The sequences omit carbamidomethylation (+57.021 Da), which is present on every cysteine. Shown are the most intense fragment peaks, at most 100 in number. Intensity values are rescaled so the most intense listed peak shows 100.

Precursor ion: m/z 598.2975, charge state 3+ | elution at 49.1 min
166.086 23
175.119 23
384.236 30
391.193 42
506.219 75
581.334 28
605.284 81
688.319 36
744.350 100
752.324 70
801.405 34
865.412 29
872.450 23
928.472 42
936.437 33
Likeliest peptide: ISGKDDQIALM(ox)VDSER
Posterior probability: 0.99
Mods: oxidation on M11
Theoretical neutral mass: 1791.8673 Da
Mass error: +1.9 ppm
Matched intensity: 83%
Backbone bonds with an ion: 8 of 15
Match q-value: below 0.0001
Precursor neutral mass: 1791.871 Da
Annotation: 175.119 = y1, 391.193 = y3, 506.219 = y4, 605.284 = y5, 744.350 = b7, 752.324 = y6, 801.405 = y7-CH4SO, 865.412 = y7, 872.450 = y8-CH4SO, 928.472 = b9, 936.437 = y8

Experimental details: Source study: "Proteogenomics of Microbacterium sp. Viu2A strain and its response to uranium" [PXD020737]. Organism(s): Microbacterium sp. Sample details: strain: Viu2A. Protease for the digest: trypsin. MS instrument: Q Exactive HF.